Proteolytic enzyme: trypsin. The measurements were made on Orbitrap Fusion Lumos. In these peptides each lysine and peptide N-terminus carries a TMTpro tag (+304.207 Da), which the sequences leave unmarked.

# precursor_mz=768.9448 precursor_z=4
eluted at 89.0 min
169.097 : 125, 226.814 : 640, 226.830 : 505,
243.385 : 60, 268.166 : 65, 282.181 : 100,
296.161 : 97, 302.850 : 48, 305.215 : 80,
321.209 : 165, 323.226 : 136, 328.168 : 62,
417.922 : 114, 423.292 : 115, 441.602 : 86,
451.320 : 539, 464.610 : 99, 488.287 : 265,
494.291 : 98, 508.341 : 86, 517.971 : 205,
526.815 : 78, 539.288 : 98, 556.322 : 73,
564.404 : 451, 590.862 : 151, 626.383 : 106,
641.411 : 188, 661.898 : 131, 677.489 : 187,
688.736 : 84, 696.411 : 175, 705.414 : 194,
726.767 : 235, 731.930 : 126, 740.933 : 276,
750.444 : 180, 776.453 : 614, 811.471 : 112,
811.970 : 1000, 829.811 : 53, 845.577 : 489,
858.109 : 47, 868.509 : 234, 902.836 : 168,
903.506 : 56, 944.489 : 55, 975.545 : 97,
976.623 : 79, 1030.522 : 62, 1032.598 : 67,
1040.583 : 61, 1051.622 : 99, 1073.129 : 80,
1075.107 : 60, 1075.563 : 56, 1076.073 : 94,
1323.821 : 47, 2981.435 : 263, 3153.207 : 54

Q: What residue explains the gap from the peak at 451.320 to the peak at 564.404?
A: The distance between the peaks is 113.084, which fits the residue mass of leucine or isoleucine (L/I), 113.084.

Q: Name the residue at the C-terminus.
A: It is lysine (K).

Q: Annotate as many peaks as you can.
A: int. PA 169.10; int. PAI 282.18; whole tag 305.22; y5++ 423.29; y1+ 451.32; y2+ 564.40; b5++ 590.86; b6++ 626.38; b7++ 661.90; y3+ 677.49; b8-H2O++ 696.41; b8++ 705.41; b9-H2O++ 731.93; b9++ 740.93; b10++ 776.45; b11++ 811.97; y5+ 845.58; b12++ 868.51; b14-H2O++ 975.55; y6+ 976.62

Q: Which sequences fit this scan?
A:
1. NKITDAASAAALMTEMPAIIK (confident)

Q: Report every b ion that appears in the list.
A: b5, b6, b7, b8, b9, b10, b11 and b12.

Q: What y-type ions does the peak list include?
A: y1, y2, y3, y5 and y6.